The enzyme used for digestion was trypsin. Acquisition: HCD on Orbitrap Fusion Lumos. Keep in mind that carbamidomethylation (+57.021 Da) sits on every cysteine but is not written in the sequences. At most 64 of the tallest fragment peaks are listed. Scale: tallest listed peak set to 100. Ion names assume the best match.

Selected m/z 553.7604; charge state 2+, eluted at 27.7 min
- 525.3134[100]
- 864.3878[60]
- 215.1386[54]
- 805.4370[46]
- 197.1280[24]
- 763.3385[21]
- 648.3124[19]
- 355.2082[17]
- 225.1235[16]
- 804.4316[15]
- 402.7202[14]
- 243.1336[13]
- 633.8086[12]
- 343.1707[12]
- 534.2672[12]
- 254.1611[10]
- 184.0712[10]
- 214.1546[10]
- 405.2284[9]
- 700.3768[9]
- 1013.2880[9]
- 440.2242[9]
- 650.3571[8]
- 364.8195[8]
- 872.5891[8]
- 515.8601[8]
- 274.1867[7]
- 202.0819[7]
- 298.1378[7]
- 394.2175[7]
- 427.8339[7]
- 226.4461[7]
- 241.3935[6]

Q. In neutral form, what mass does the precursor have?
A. 1105.506 Da, the result of (m/z minus 1.00728) times 2.

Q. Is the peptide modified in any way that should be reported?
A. No, there is none to report.

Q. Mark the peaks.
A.
- 864.39: y7
- 215.14: a2
- 763.34: y6
- 648.31: y5
- 225.12: b2-H2O
- 243.13: b2
- 534.27: y4
- 405.23: y3
- 274.19: y2

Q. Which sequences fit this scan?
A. EITDNEMVR
Conf.: near certain

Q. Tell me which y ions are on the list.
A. y2, y3, y4, y5, y6 and y7.